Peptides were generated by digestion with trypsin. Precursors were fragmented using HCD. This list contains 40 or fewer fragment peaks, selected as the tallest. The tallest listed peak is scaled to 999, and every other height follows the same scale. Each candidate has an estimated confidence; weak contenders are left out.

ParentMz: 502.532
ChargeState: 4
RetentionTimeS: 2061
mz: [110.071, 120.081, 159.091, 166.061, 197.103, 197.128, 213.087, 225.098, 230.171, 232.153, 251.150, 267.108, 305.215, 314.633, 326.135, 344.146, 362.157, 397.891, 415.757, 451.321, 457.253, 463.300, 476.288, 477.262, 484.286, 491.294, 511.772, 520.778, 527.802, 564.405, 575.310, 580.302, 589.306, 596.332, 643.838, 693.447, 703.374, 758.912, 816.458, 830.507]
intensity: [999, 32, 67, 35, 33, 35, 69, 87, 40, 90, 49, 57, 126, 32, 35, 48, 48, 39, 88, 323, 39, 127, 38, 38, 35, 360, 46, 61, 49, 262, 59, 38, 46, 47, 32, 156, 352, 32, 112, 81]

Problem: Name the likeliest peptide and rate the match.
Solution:
1. [+304.2071]-WPDLHSHHELK[+304.2071], 99%

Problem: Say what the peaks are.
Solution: {"imm H": 110.07, "imm W": 159.09, "int(HS-CO)": 197.10, "int(PD)": 213.09, "int(HS)": 225.10, "int(LH)": 251.15, "int(HE)": 267.11, "tag ion": 305.22, "int(HSH-H2O)": 344.15, "int(HSH)": 362.16, "y7+++": 397.89, "y4++": 415.76, "y1": 451.32, "a1": 463.30, "b5++": 477.26, "y5++": 484.29, "b1": 491.29, "b6-H2O++": 511.77, "b6++": 520.78, "y6++": 527.80, "y2": 564.41, "b7-H2O++": 580.30, "b7++": 589.31, "y7++": 596.33, "y3": 693.45, "b3": 703.37, "y10++": 758.91, "b4": 816.46, "y4": 830.51}

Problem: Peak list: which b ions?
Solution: b1, b3, b4, b5, b6 and b7.

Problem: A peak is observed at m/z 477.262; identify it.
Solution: The annotation at m/z 477.262 is b5++, which stands for the first 5 residues (WPDLH), charge 2+.

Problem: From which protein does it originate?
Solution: Mothers against decapentaplegic homolog 2 (SMAD2, Q15796), residues 134 to 144.

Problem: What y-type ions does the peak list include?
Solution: y1, y2, y3, y4, y5, y6, y7 and y10.